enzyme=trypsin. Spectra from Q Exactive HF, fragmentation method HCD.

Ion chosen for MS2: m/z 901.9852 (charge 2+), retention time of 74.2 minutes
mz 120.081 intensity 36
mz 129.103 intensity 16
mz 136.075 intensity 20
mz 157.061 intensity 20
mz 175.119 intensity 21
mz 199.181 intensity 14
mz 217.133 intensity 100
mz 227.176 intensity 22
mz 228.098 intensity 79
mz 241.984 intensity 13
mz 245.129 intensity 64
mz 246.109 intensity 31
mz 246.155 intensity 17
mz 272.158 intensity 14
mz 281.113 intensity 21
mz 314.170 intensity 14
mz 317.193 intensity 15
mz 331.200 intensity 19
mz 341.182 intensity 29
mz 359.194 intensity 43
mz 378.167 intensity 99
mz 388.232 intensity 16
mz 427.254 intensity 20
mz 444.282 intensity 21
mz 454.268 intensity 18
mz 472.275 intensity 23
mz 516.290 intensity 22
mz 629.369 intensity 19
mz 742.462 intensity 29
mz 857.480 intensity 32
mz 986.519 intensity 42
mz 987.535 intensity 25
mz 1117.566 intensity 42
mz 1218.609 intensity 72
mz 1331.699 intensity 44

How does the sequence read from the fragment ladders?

The precursor has m/z 901.9852 and charge 2+, which gives a neutral mass of 1801.956 Da.

y ladder, read from the C-terminal end, beginning with water plus a proton (19.018):
y1 175.119: +156.101 = R
y2 246.155: +71.036 = A
y3 317.193: +71.038 = A
y4 388.232: +71.039 = A
y5 516.290: +128.058 = Q
y6 629.369: +113.079 = L/I
y7 742.462: +113.093 = L/I
y8 857.480: +115.018 = D
y9 986.519: +129.039 = E
y10 1117.566: +131.047 = M
y11 1218.609: +101.043 = T
y12 1331.699: +113.090 = L/I
MH+ - last y ion: 471.26 = a stretch of undetermined residues

The b ions, taken from the N-terminus, build up from a proton (1.007):
b ion 246.109: +245.102 = possibly M + N
b ion 359.194: +113.085 = L/I
b ion 472.275: +113.081 = L/I

So far the sequence reads <gap 245.102>LLLTMEDLLQAAAR, with masses in place of the unread parts. L stands for leucine or isoleucine, which have the same mass.

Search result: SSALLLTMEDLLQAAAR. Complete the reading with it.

- SSA: calculated 245.101, observed 245.102
Total: 1801.961 Da calculated, 1801.956 Da from the precursor.

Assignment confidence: 99%
Interpreted peaks: b2-H2O = 157.061; y1 = 175.119; internal-LL-CO = 199.181; internal-LL = 227.176; b3-H2O = 228.098; b3 = 246.109; y2 = 246.155; internal-SAL = 272.158; y3 = 317.193; a4 = 331.200; b4-H2O = 341.182; b4 = 359.194; y4 = 388.232; a5 = 444.282; b5-H2O = 454.268; b5 = 472.275; y5 = 516.290; y6 = 629.369; y7 = 742.462; y8 = 857.480; y9 = 986.519; y10 = 1117.566; y11 = 1218.609; y12 = 1331.699